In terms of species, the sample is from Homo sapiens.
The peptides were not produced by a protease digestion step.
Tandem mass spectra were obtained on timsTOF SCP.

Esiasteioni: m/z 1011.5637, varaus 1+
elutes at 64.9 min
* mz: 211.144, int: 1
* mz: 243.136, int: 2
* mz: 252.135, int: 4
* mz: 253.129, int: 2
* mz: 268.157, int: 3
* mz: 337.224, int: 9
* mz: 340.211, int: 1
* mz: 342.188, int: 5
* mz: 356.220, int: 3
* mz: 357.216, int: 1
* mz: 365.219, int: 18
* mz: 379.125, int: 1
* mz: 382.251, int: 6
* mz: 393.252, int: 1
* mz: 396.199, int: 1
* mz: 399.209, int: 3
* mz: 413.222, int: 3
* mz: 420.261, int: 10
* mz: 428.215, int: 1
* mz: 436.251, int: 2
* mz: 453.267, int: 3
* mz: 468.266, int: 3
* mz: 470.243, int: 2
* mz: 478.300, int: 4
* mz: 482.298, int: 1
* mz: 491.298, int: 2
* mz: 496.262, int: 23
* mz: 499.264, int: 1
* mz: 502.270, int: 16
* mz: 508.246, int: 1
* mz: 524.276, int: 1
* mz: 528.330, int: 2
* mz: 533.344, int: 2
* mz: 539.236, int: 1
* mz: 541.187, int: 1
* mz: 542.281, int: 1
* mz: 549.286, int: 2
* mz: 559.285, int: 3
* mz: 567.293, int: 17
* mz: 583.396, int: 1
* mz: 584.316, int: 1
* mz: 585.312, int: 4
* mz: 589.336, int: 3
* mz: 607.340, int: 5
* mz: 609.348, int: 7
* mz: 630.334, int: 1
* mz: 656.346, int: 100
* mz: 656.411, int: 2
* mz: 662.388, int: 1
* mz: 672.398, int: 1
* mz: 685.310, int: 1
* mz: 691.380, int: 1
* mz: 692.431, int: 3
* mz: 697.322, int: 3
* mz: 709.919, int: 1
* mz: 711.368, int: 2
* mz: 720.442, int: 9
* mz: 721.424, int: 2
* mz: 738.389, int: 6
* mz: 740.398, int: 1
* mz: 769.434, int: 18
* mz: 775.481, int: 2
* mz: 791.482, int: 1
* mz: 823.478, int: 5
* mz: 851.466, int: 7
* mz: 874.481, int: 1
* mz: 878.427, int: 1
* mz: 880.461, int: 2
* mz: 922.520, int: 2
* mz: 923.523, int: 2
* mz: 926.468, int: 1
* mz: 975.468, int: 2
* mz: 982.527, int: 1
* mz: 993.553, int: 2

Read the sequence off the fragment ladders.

A neutral mass of 1010.556 Da follows from the precursor at m/z 1011.5637 with charge 1+.

The y ladder begins at 19.018 (water plus a proton) and is read from the C-terminus:
y? 502.270: +483.252 = an unread stretch
y? 559.285: +57.015 = G
y? 656.346: +97.061 = P
y? 769.434: +113.088 = L/I
The last y ion falls 242.13 short of MH+, which corresponds to a gap (could be E + L/I, or K + N, in either order)

Starting from a proton (1.007), the b series reads from the N-terminus:
b2 243.136: +242.129 = a gap (could be E + L/I, or K + N, in either order)
b3 356.220: +113.084 = L/I
b4 453.267: +97.047 = P
b6 607.340: +154.073 = a gap (could be G + P, in either order)
b7 720.442: +113.102 = L/I
b8 851.466: +131.024 = M
b9 922.520: +71.054 = A
MH+ minus water minus the last b ion: 71.03 = A

Between the cleavages of b 607.340 and y 502.270, by the precursor mass: 97.04 = P

So far the sequence reads <242.129>LPGPLMAA, with masses in place of the unread parts. L stands for leucine or isoleucine, which have the same mass.

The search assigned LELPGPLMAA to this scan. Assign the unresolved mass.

- LE: calculated 242.127, observed 242.129
Total: 1010.547 Da calculated, 1010.556 Da from the precursor.

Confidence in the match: 0.99
Labelled peaks: 502.270 y5+, 559.285 y6+, 656.346 y7+, 769.434 y8+, 243.136 b2+, 356.220 b3+, 453.267 b4+, 607.340 b6+, 720.442 b7+, 851.466 b8+, 922.520 b9+, 880.461 y9-H2O+, 589.336 b6-H2O+, 692.431 a7+, 823.478 a8+, 993.553 precursor-H2O+, 211.144 internal LP, 252.135 internal PGP, 342.188 internal PLM, 365.219 internal LPGP, 399.209 internal GPLM, 413.222 internal PLMA, 496.262 internal PGPLM, 567.293 internal PGPLMA, 923.523 b9+ iso1